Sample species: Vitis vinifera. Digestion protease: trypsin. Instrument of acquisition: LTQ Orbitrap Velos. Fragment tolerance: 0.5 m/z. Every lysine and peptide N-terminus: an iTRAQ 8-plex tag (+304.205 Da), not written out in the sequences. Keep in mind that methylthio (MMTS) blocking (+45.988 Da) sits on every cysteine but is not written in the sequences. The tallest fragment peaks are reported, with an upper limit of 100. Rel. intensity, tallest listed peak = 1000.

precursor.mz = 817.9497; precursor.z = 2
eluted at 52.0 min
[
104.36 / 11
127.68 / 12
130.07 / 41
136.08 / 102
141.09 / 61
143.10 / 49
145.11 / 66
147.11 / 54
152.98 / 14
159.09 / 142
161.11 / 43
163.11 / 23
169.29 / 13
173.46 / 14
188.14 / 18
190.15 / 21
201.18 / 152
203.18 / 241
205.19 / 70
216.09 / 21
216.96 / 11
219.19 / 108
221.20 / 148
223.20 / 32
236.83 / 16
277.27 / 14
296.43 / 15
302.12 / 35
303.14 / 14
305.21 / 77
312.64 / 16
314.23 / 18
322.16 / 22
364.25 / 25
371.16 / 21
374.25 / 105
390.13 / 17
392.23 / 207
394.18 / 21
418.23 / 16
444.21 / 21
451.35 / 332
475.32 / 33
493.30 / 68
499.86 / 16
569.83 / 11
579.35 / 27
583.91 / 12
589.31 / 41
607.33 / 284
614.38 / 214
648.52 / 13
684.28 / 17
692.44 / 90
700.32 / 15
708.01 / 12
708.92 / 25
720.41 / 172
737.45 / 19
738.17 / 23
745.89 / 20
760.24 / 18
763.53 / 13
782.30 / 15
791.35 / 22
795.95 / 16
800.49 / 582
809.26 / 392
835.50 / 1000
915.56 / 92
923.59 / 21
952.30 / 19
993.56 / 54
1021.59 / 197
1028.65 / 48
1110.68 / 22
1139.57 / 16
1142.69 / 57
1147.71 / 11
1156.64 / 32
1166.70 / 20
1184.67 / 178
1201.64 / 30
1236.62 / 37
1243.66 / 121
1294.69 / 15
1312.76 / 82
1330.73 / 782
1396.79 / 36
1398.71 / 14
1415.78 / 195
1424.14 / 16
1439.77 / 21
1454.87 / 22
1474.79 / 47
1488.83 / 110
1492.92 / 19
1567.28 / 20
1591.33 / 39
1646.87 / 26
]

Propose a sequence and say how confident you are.
STNLDWYK [0.99]

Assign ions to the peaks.
835.50 is b(5), 800.49 is y(3), 809.26 is p-18(2+), 451.35 is y(1), 607.33 is b(3), 614.38 is y(2), 392.23 is b(1), 1021.59 is b(6), 1184.67 is b(7), 720.41 is b(4), 159.09 is imm. W, 1243.66 is y(7), 136.08 is imm. Y, 915.56 is y(4), 692.44 is a(4), 493.30 is b(2), 1142.69 is y(6), 993.56 is a(6), 1028.65 is y(5), 589.31 is b(3)-18, 475.32 is b(2)-18, 1156.64 is a(7), 579.35 is a(3), 364.25 is a(1)

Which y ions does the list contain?
y1, y2, y3, y4, y5, y6 and y7.

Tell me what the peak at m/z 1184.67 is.
m/z: 1184.67 | Ion: b(7) | Description: the first 7 residues (STNLDWY), charge 1+

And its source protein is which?
Tr-type G domain-containing protein (VIT_06s0004g03220, F6GTY8), residues 276 to 283; it is shared, with other genes numbering 7.

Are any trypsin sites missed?
None present.